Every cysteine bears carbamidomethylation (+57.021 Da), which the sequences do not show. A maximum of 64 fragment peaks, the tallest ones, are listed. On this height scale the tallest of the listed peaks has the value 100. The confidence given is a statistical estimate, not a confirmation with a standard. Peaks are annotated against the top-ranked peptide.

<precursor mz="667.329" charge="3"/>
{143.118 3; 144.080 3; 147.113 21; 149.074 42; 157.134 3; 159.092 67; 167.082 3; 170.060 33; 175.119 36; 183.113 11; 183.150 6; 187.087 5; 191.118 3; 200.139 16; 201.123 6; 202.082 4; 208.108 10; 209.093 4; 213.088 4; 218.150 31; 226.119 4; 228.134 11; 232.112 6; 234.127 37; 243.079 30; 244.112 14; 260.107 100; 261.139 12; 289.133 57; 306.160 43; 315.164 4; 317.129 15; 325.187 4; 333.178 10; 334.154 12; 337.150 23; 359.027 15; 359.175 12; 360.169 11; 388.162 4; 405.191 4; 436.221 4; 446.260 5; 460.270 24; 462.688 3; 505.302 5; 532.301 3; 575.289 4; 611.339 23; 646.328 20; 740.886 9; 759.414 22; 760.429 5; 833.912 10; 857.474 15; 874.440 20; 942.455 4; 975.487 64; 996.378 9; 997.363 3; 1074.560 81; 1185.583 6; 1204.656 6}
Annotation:
- y1 +R, 175.12
- y8(2+), 505.30
- y10(2+) +PD, 611.34
- y13(2+) +GSD, 740.89
- y15(2+) +AD, 833.91
- b2 +WF, 334.15
- b3 +A, 405.19
- y4-17, 532.30
- y10-17, 1204.66
- a2, 306.16
- W immonium, 159.09
ID: WFADGSDPDYALLAFRR - 90%
PTMs: none
Molecular formula: C93H130N24O26
Calculated monoisotopic mass: 1998.9588 Da
Intensity explained: 20%
Bonds covered: 6 of 16
Observed mass: 1998.965 Da
Residues the ladder does not order: W1-F2, G5-D7, P8-D9, Y10-R16
Probably mixed in: MQVTDLADWVR, charge 2, m/z 667.33; its peaks: b2 260.11, b3 359.18, y3 460.27, y5 646.33, y6 759.41, y7 874.44, y8 975.49, y9 1074.56

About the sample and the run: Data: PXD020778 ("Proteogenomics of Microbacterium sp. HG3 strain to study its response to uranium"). Sample species: Microbacterium sp. Experimental condition: strain: HG3. Cleaved with trypsin. Acquisition instrument: Q Exactive HF.